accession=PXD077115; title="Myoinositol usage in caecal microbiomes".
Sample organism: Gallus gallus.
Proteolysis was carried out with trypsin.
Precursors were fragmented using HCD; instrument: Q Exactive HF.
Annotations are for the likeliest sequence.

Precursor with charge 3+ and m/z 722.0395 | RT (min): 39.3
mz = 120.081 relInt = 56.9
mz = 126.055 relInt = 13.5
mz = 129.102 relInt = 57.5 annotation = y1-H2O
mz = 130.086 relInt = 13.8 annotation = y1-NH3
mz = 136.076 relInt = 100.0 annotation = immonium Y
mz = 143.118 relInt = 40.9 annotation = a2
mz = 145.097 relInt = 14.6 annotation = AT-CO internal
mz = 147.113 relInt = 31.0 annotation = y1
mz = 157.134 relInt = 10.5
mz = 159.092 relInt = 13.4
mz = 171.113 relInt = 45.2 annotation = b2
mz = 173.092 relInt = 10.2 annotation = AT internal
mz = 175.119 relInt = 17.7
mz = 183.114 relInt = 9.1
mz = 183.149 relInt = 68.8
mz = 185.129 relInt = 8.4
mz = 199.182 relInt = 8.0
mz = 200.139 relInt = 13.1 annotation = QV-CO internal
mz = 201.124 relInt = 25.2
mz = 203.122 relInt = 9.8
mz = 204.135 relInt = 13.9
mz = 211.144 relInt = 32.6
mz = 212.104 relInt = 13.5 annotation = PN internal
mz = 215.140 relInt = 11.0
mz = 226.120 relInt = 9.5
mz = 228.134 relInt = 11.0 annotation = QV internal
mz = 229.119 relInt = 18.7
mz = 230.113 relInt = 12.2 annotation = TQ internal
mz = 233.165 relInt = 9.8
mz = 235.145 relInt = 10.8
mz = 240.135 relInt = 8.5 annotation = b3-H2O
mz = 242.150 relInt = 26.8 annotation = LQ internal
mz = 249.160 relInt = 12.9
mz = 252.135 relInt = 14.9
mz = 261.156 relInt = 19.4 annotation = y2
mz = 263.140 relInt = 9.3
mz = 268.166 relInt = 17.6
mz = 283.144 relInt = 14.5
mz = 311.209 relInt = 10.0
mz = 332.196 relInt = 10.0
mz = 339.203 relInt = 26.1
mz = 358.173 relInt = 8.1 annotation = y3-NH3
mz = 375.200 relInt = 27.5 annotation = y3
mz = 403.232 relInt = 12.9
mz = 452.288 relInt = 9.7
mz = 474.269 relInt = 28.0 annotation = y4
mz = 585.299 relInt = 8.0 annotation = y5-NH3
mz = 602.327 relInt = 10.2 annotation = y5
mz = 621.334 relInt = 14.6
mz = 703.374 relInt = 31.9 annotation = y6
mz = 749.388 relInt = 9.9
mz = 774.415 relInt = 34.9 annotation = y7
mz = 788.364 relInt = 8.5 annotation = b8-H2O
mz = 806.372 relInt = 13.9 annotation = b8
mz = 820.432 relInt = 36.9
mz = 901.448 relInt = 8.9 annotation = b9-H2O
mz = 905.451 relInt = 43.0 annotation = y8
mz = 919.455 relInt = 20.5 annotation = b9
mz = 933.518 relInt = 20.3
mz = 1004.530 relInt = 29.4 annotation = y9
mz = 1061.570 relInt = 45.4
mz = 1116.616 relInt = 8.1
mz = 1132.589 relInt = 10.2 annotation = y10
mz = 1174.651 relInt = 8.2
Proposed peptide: VASSPNSYLLQVMATQVNNK (0.99)
Modified residues: none | Elemental formula: C93H154N26O31S | Theoretical neutral mass: 2163.0994 Da | Precursor error: -1.3 ppm | Share of listed intensity explained: 53% | From protein: Cadherin related family member 5 (CDHR5, A0A8V0ZKK7) | Location: 321-340